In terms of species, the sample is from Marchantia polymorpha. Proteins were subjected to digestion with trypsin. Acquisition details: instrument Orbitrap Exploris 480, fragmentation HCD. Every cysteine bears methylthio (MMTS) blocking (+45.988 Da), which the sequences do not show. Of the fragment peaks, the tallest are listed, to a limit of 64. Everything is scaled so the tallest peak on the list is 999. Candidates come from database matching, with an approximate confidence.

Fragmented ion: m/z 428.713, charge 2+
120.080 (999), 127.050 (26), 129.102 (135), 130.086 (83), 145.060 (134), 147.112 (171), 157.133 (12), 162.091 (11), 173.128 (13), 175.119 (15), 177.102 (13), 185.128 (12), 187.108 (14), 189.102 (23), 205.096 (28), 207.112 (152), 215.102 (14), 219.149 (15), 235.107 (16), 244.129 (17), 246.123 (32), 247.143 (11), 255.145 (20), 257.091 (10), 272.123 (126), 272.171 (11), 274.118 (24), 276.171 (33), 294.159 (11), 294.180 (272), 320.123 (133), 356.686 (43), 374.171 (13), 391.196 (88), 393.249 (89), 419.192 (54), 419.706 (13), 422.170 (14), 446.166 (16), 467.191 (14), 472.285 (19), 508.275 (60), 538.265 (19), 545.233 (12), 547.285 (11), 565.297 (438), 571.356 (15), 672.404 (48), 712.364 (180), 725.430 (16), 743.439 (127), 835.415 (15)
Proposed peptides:
1. GSFGDVFK (prob. 99%)
Theoretical neutral mass: 855.4127 Da
Share of listed intensity explained: 88%
Backbone bonds with an ion: 6 of 7
Annotation: 147.112: y1, 294.180: y2, 393.249: y3, 508.275: y4, 565.297: y5, 712.364: y6, 356.686: y6^2, 145.060: b2, 129.102: y1-H2O, 130.086: y1-NH3, 276.171: y2-H2O, 547.285: y5-H2O, 391.196: y7-H2O^2, 127.050: b2-H2O, 274.118: b3-H2O, 446.166: b5-H2O, 545.233: b6-H2O, 419.706: precursor-H2O^2, 177.102: internal-FG-CO, 187.108: internal-DV-CO, 205.096: internal-FG, 207.112: internal-SF-CO, 215.102: internal-DV, 219.149: internal-VF-CO, 235.107: internal-SF, 247.143: internal-VF, 272.123: internal-GDV, 320.123: internal-FGD, 419.192: internal-FGDV, 120.080: imm F